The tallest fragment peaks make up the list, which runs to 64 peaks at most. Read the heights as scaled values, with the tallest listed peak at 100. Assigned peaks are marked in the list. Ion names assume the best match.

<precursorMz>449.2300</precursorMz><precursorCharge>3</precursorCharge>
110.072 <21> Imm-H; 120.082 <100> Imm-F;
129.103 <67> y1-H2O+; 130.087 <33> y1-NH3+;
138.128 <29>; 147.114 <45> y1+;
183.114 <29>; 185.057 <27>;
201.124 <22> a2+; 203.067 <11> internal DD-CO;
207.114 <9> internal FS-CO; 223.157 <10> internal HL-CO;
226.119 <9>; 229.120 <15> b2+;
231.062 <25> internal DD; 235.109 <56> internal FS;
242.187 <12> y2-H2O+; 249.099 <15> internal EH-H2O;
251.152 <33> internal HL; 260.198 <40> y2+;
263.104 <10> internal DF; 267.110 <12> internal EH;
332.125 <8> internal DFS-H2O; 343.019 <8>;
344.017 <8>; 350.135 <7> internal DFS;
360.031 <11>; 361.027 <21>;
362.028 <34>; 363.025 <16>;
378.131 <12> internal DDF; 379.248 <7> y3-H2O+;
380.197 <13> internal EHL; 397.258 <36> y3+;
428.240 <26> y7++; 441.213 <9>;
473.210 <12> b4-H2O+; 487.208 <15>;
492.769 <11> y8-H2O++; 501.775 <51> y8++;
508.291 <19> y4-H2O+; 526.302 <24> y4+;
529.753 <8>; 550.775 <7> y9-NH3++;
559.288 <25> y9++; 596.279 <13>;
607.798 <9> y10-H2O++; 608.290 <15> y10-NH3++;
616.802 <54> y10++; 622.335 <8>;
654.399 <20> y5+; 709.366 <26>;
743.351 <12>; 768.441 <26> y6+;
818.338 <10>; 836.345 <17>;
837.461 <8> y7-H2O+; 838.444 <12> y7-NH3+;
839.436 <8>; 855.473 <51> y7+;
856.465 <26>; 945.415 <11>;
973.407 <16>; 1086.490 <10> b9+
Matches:
1. IDDFSNKEHLK, probability 0.99
PTMs: none
Monoisotopic mass: 1344.6674 Da
Bond coverage: 10 of 10
Protein match: N-acetylgalactosaminyltransferase 7 (GALNT7, Q86SF2)
Location: 245-255
Measured neutral mass: 1344.668 Da
Residues whose order the peaks leave open: none

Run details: Sample: Homo sapiens. The spectra were recorded with HCD fragmentation.